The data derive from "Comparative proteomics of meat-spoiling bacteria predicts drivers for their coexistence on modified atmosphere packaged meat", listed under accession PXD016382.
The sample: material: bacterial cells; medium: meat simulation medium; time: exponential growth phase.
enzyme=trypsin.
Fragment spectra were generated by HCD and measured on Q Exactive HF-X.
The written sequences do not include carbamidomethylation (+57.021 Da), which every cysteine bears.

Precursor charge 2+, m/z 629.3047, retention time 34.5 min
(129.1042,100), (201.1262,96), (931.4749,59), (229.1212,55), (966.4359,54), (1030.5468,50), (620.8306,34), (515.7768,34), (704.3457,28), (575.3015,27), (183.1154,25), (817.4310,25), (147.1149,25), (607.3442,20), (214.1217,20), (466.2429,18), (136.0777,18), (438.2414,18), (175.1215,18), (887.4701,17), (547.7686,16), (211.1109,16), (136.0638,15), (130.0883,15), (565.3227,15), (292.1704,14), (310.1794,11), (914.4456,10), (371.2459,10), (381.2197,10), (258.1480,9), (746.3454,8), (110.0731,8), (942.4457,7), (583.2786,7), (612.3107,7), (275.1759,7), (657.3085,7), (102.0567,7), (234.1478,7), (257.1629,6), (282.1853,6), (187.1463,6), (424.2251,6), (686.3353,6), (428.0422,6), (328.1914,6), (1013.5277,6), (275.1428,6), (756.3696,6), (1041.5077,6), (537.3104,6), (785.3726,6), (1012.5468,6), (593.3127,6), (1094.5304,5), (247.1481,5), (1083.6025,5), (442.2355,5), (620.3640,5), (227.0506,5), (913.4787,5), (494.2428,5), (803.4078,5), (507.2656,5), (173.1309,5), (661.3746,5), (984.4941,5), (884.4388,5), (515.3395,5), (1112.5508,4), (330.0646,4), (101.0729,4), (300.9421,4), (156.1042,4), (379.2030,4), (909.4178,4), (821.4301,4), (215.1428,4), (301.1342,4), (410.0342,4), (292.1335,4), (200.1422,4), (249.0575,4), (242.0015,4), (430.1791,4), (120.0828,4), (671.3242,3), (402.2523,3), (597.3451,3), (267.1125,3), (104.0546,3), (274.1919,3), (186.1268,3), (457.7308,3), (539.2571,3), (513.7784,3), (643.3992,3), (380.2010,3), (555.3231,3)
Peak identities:
y1	147.1149
y2	234.1478
y3	381.2197
y5	583.2786
y6	746.3454
y7	909.4178
y8	966.4359
y9	1094.5304
y9++	547.7686
b2	292.1704
y1-H2O	129.1042
y1-NH3	130.0883
y9-NH3++	539.2571
b2-NH3	275.1428
b4-H2O	494.2428
b5-H2O	657.3085
F immonium	120.0828
Y immonium	136.0777
Candidate: YKGYYSDFSK - 0.99
Molecular formula: C60H80N12O18
Intensity explained: 25%
Bond coverage: 8 of 9
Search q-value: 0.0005
Protein match: DNA phosphorothioation-dependent restriction protein DptG (dptG, A0A1D2LJZ5)
Location: 174-183
Taxon: Brochothrix thermosphacta
Residues whose order the peaks leave open: S6-D7
Another precursor seems to contribute: EVVNLEHYQK (2+, m/z 629.83): b2 229.1212, y2 275.1759, b3 328.1914, y3 438.2414, b4 442.2355, b5 555.3231, y4 575.3015, y5 704.3457, y6 817.4310, b7 821.4301, y7 931.4749, b8 984.4941, y8 1030.5468, b9 1112.5508